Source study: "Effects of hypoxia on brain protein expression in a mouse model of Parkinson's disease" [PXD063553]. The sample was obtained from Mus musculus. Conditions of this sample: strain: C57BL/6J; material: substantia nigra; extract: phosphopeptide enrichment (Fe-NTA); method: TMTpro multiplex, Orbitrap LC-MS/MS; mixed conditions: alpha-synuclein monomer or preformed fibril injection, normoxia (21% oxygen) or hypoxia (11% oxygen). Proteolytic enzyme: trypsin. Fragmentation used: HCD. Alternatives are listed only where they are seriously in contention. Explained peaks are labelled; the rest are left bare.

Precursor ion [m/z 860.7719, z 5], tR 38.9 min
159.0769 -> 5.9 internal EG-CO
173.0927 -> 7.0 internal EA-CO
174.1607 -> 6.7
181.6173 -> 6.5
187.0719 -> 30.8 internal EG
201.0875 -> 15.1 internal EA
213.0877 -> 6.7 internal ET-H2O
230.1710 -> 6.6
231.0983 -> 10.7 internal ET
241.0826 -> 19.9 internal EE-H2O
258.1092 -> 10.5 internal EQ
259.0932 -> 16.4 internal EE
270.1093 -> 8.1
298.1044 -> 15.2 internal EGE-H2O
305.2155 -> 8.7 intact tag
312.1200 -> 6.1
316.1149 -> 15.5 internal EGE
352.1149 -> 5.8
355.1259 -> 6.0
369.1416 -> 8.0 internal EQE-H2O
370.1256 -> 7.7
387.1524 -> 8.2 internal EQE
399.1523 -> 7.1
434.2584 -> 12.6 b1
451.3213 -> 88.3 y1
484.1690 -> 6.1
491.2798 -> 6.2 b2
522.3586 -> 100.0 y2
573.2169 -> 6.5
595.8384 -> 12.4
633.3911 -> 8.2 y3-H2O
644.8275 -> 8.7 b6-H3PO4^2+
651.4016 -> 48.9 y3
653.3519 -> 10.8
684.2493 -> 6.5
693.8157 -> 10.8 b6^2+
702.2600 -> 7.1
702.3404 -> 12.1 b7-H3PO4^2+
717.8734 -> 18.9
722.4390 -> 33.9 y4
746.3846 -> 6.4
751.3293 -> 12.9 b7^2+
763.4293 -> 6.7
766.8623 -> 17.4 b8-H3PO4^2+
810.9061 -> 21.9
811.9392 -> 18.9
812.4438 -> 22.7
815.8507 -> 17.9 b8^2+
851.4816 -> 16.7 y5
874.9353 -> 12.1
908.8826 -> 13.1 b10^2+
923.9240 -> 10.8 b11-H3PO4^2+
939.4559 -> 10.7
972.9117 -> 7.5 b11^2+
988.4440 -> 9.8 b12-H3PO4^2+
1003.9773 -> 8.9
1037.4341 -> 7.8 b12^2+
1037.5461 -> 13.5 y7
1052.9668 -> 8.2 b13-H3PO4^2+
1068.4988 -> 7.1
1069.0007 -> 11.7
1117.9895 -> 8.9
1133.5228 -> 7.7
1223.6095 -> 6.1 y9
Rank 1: (tmtpro)-EGS(ph)S(ph)EK(tmtpro)DEGEQEEEEGETEAEGEGEEAEAK(tmtpro), 99%
Modified residues: a TMTpro tag on the N-terminus, phosphorylation on S3, phosphorylation on S4, a TMTpro tag on K6 and a TMTpro tag on K30 | Calculated mass: 4298.8094 Da | Error: +3.2 ppm | Share of listed intensity explained: 70% | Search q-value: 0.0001 | From protein: Neurofilament medium polypeptide (Nefm, P08553) | Neutral mass: 4298.823 Da